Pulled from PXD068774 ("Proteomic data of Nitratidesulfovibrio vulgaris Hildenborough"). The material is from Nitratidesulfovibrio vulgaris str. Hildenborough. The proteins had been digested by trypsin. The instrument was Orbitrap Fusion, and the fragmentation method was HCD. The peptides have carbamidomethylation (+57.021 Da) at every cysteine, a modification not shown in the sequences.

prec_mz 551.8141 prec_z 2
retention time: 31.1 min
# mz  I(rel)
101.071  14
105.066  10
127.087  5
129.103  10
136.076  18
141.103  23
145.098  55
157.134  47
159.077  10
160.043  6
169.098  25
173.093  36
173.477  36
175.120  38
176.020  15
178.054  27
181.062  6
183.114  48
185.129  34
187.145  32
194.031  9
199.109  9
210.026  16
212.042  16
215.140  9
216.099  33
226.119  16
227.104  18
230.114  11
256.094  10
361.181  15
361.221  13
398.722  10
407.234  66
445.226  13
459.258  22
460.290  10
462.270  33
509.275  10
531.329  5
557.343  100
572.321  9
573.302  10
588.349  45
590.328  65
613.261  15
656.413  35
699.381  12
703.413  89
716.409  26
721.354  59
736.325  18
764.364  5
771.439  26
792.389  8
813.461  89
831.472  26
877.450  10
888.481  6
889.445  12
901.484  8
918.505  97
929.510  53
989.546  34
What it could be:
1. LASQLQTSVR	confident
Chemical formula: C46H83N15O16
Calculated mass: 1101.6142 Da
Error: -0.5 ppm
Bond coverage: 8 of 9
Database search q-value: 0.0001
Protein match: diguanylate cyclase (DVU_1862, Q72AX8)
Protein positions: 197-206
Order taken from the database: S8-V9
Fragment ions: 101.071 imm. Q; 157.134 a2; 175.120 y1; 185.129 b2; 361.221 y3; 407.234 y7-H2O++; 462.270 y4; 572.321 y5-H2O; 573.302 y5-NH3; 590.328 y5; 703.413 y6; 813.461 y7-H2O; 831.472 y7; 901.484 y8-NH3; 918.505 y8; 989.546 y9
Further peaks fit a co-eluting peptide: TAGTDVPATLR (2+), giving 173.093 b2; 230.114 b3; 460.290 y4; 557.343 y5; 656.413 y6; 771.439 y7; 929.510 y9